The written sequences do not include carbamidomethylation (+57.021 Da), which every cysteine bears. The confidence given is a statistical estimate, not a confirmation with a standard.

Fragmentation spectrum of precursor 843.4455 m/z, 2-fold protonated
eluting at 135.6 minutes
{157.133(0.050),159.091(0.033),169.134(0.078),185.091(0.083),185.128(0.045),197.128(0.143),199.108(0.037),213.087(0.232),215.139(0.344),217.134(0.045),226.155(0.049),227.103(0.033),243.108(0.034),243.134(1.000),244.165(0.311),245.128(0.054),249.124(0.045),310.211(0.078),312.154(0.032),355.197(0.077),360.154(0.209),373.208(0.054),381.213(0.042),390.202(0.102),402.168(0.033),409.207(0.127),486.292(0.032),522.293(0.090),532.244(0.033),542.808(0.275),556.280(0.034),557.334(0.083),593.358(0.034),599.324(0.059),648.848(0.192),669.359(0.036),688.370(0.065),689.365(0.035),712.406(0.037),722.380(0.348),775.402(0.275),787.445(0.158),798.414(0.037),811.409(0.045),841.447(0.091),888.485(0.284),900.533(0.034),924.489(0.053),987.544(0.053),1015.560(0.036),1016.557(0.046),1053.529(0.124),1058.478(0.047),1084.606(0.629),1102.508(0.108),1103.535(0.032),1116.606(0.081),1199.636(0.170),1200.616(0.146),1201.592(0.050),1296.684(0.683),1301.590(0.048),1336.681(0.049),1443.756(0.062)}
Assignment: LEFPDPVISMAIEPK (very high)
PTMs: none | Formula: C78H124N16O23S | Calculated monoisotopic mass: 1684.8746 Da | Share of listed intensity explained: 80% | Bonds covered: 11 of 14 | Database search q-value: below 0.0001 | Source protein: Elongation factor G (fusA, O66428) | Residues: 404-418 | Order taken from the database: L1-E2, P6-V7, P14-K15
Peaks accounted for: 244.165: y2; 373.208: y3; 486.292: y4; 557.334: y5; 688.370: y6; 775.402: y7; 888.485: y8; 1084.606: y10; 542.808: y10(2+); 1199.636: y11; 1296.684: y12; 648.848: y12(2+); 1443.756: y13; 722.380: y13(2+); 243.134: b2; 390.202: b3; 226.155: y2-18; 355.197: y3-18; 215.139: a2; 157.133: internal AI-28; 169.134: internal PV-28; 185.091: internal PD-28; 185.128: internal AI; 197.128: internal PV; 199.108: internal EP-28; 213.087: internal PD; 217.134: internal FP-28; 227.103: internal EP; 245.128: internal FP; 310.211: internal PVI; 312.154: internal DPV; 360.154: internal FPD; 409.207: internal PDPV; 522.293: internal PDPVI; 599.324: internal PVISMA

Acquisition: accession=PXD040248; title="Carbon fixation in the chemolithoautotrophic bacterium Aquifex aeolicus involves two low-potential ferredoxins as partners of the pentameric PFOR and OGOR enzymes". Sample: Aquifex aeolicus. Conditions of this sample: strain: VF5; material: cells; medium: SME mineral medium with H2/CO2 and thiosulfate; time: late exponential phase; extract: soluble fraction. The proteins underwent trypsin digestion. Instrument = Q Exactive; fragmentation = HCD.